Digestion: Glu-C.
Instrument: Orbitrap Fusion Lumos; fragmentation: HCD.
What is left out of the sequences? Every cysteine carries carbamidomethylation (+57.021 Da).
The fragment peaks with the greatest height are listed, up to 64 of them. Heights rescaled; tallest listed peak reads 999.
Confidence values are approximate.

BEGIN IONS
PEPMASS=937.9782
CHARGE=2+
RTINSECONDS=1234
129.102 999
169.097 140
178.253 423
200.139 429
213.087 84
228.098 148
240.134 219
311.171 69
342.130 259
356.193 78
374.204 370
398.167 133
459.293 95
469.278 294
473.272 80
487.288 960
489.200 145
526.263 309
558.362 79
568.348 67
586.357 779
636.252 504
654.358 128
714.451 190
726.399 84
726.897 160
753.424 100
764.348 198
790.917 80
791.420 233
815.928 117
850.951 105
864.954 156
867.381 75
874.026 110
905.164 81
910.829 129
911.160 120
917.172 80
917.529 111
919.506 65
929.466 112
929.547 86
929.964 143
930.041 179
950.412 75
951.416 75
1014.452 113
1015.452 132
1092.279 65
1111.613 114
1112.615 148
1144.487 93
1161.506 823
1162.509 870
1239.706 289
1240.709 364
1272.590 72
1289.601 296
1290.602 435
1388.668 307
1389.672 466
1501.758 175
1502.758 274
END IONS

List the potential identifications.
  SSAKIVKPNGEKPDEFE: very strong

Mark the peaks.
636.252 (y5); 764.348 (y6); 950.412 (y8); 1161.506 (y10); 1289.601 (y11); 1388.668 (y12); 1501.758 (y13); 850.951 (y15 2+); 374.204 (b4); 487.288 (b5); 586.357 (b6); 714.451 (b7); 1111.613 (b11); 1239.706 (b12); 726.399 (b14 2+); 790.917 (b15 2+); 1144.487 (y10-NH3); 228.098 (b3-H2O); 356.193 (b4-H2O); 469.278 (b5-H2O); 568.348 (b6-H2O); 459.293 (a5); 558.362 (a6); 929.466 (prec-NH3 2+); 200.139 (AK internal); 213.087 (PD internal); 342.130 (PDE internal); 398.167 (PNGE internal); 489.200 (PDEF internal); 526.263 (PNGEK internal); 929.964 (prec-NH3 2+ isotope); 951.416 (y8 isotope); 1112.615 (b11 isotope); 1162.509 (y10 isotope); 1240.709 (b12 isotope); 1290.602 (y11 isotope); 1389.672 (y12 isotope); 1502.758 (y13 isotope)

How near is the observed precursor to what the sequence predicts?
Error -0.2 ppm vs. calculated m/z 937.9784.

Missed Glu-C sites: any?
2 (after E11 and E15).

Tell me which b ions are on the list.
b4, b5, b6, b7, b11, b12, b14 and b15.